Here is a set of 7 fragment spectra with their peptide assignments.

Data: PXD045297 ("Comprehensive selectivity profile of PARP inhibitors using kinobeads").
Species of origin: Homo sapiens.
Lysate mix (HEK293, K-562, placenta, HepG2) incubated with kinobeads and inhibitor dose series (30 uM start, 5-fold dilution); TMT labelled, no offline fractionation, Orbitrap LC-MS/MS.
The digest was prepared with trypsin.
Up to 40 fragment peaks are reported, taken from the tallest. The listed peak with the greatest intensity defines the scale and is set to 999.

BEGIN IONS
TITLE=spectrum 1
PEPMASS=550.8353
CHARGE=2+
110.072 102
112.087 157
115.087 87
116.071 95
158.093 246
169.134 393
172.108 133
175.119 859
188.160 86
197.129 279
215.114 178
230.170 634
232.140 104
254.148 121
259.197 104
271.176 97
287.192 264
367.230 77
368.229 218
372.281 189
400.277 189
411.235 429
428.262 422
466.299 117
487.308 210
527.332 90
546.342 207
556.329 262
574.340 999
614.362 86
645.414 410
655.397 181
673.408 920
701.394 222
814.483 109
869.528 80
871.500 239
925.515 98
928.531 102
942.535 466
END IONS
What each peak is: {"112.087": "imm. R-NH3", "158.093": "y1-NH3", "169.134": "internal-VP-CO", "175.119": "y1", "197.129": "internal-VP", "215.114": "y2-NH3", "230.170": "intact tag", "232.140": "y2", "254.148": "internal-PVG", "259.197": "a1", "287.192": "b1", "372.281": "a2", "400.277": "b2", "411.235": "y4-NH3", "428.262": "y4", "487.308": "b3", "527.332": "y5", "546.342": "a4", "556.329": "b4-H2O", "574.340": "b4", "614.362": "y6", "645.414": "a5", "655.397": "b5-H2O", "673.408": "b5", "701.394": "y7", "814.483": "y8", "869.528": "b7"}
Top candidate: (+229.16)-GISSVPVGR (confidence 0.99)
Precursor error: +0.7 ppm
Measured neutral mass: 1099.656 Da

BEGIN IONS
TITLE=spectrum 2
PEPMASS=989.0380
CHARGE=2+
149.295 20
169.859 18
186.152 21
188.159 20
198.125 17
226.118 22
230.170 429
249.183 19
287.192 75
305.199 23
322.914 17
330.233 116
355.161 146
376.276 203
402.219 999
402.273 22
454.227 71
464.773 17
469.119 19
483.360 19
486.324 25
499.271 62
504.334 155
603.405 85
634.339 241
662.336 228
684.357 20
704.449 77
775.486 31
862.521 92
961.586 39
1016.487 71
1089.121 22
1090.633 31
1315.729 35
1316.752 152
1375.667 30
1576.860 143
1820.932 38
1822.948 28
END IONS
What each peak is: {"198.125": "internal-PQ-CO", "226.118": "internal-PQ", "230.170": "intact tag", "287.192": "b1", "355.161": "internal-PQE", "376.276": "y1", "402.219": "b2", "454.227": "internal-PQEV", "486.324": "y2-H2O", "499.271": "b3", "504.334": "y2", "603.405": "y3", "634.339": "a4", "662.336": "b4", "704.449": "y4", "775.486": "y5", "862.521": "y6", "961.586": "y7", "1016.487": "b7", "1090.633": "y8", "1315.729": "y10"}
Top candidate: (+229.16)-GDPYPQEVSATVQK(+229.16) (confidence 0.99)
Precursor error: -0.3 ppm
Measured neutral mass: 1976.061 Da

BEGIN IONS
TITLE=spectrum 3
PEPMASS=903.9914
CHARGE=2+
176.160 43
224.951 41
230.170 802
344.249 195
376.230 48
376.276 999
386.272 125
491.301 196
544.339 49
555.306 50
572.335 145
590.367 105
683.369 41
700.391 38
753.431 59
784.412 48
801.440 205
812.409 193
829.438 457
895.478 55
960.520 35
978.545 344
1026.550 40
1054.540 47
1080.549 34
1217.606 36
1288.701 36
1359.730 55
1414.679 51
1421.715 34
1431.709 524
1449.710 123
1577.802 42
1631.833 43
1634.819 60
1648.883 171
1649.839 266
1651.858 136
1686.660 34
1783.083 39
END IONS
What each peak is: {"230.170": "intact tag", "376.276": "y1", "386.272": "b1", "491.301": "y2", "544.339": "a3", "555.306": "b3-NH3", "572.335": "b3", "590.367": "y3", "683.369": "b5-NH3", "700.391": "b5", "753.431": "y4", "801.440": "a6", "812.409": "b6-NH3", "829.438": "b6", "895.478": "prec-NH3²⁺", "960.520": "y6-H2O", "978.545": "y6", "1026.550": "a8", "1054.540": "b8", "1217.606": "b9", "1414.679": "b11-NH3", "1421.715": "y11", "1431.709": "b11"}
Top candidate: (+229.16)-RGEGAEPQYVDK(+229.16) (confidence 0.99)
Precursor error: +0.3 ppm
Measured neutral mass: 1805.968 Da

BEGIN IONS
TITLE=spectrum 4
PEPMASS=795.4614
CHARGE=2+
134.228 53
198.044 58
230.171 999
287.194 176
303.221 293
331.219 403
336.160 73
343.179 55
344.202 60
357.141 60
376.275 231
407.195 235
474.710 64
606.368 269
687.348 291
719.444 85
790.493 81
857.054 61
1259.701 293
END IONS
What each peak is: {"230.171": "intact tag", "303.221": "a1", "331.219": "b1", "357.141": "internal-PSGD", "376.275": "y1", "606.368": "y3", "687.348": "b5", "719.444": "y4", "790.493": "y5", "1259.701": "y10"}
Top candidate: (+229.16)-TPSGDLAITEK(+229.16) (confidence 0.99)
Precursor error: +0.3 ppm
Measured neutral mass: 1588.908 Da

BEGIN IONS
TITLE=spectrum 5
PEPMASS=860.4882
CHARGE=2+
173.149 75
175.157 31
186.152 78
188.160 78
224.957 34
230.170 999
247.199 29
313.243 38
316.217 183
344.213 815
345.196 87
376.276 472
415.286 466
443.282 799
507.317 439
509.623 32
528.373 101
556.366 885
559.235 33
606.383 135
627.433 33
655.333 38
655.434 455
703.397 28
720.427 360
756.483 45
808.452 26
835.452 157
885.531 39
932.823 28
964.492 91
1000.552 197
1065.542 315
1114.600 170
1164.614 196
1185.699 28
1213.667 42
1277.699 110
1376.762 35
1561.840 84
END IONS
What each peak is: {"230.170": "intact tag", "316.217": "a1", "344.213": "b1", "376.276": "y1", "415.286": "a2", "443.282": "b2", "507.317": "y2", "528.373": "a3", "556.366": "b3", "606.383": "y3", "655.434": "b4", "703.397": "y4-NH3", "720.427": "y4", "756.483": "b5", "835.452": "y5", "885.531": "b6", "964.492": "y6", "1000.552": "b7", "1065.542": "y7", "1114.600": "b8", "1164.614": "y8", "1213.667": "b9", "1277.699": "y9", "1376.762": "y10"}
Top candidate: (+229.16)-NVLVTEDNVMK(+229.16) (confidence 0.99)
Precursor error: -1.4 ppm
Measured neutral mass: 1718.962 Da

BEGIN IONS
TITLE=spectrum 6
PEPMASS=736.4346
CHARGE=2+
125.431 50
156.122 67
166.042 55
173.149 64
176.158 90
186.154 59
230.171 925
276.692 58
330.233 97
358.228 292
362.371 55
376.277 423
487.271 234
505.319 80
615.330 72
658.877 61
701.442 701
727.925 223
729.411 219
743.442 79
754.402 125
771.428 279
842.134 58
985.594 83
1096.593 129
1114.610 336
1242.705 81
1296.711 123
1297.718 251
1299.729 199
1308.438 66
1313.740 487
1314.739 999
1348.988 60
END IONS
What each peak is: {"230.171": "intact tag", "330.233": "a1", "358.228": "b1", "376.277": "y1", "487.271": "b2", "505.319": "y2", "615.330": "b3", "701.442": "y4", "727.925": "prec-NH3²⁺", "754.402": "b4-NH3", "771.428": "b4", "985.594": "y6", "1096.593": "b7"}
Top candidate: (+229.16)-QEQRPVEK(+229.16) (confidence 0.99)
Precursor error: -0.9 ppm
Measured neutral mass: 1470.855 Da

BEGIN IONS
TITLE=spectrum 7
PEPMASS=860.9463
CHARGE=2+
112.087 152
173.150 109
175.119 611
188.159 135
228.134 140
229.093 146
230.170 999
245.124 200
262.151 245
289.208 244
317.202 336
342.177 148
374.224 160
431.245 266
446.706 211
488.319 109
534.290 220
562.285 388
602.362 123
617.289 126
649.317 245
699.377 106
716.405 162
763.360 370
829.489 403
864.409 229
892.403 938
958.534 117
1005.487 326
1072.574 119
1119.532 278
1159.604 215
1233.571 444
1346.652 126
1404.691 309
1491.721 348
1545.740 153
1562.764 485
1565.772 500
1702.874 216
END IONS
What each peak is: {"112.087": "imm. R-NH3", "175.119": "y1", "228.134": "internal-LN", "229.093": "internal-NN", "230.170": "intact tag", "245.124": "y2-NH3", "262.151": "y2", "289.208": "a1", "317.202": "b1", "342.177": "internal-LNN", "374.224": "b2", "431.245": "b3", "488.319": "y4", "534.290": "a4", "562.285": "b4", "602.362": "y5", "649.317": "b5", "699.377": "y6-NH3", "716.405": "y6", "763.360": "b6", "829.489": "y7", "864.409": "a7", "892.403": "b7", "958.534": "y8", "1005.487": "b8", "1072.574": "y9", "1119.532": "b9", "1159.604": "y10", "1233.571": "b10", "1346.652": "b11", "1404.691": "y13"}
Top candidate: (+229.16)-SGGMSNELNNIISR (confidence 0.99)
Precursor error: +0.2 ppm
Measured neutral mass: 1719.878 Da